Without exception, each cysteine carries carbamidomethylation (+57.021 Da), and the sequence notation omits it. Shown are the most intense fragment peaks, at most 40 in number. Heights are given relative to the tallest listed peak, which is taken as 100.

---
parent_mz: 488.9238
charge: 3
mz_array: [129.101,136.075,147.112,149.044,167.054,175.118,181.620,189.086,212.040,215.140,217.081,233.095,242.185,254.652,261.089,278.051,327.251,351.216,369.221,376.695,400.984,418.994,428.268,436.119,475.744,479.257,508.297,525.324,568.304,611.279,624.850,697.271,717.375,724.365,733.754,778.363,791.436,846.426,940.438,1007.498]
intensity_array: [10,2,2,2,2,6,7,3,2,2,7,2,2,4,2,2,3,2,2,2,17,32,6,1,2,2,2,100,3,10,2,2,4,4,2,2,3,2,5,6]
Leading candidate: SEIKGFYDPPRR
Confidence: 99%
Close rivals: nothing close
Modified residues: none
Elemental formula: C66H101N19O19
Calculated mass: 1463.7521 Da
Precursor mass error: -1.7 ppm
Intensity explained: 55%
Backbone bonds with an ion: 7 of 11
Protein: Heterogeneous nuclear ribonucleoprotein H3 (HNRNPH3, P31942)
Location: 94-105
Peak annotations:
175.118  y1
428.268  y3
525.324  y4
475.744  y7(2+)
1007.498  y8
568.304  y9(2+)
624.850  y10(2+)
217.081  b2
940.438  b8
508.297  y4-NH3
254.652  y4-NH3(2+)
189.086  a2
242.185  IK internal
136.075  imm Y

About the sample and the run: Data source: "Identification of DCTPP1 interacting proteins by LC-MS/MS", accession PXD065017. The origin of the sample is Homo sapiens. Enzyme used for proteolysis: trypsin. What were the spectra measured on? Orbitrap Eclipse. The software merged each recognised isotope cluster into one peak at charge 1.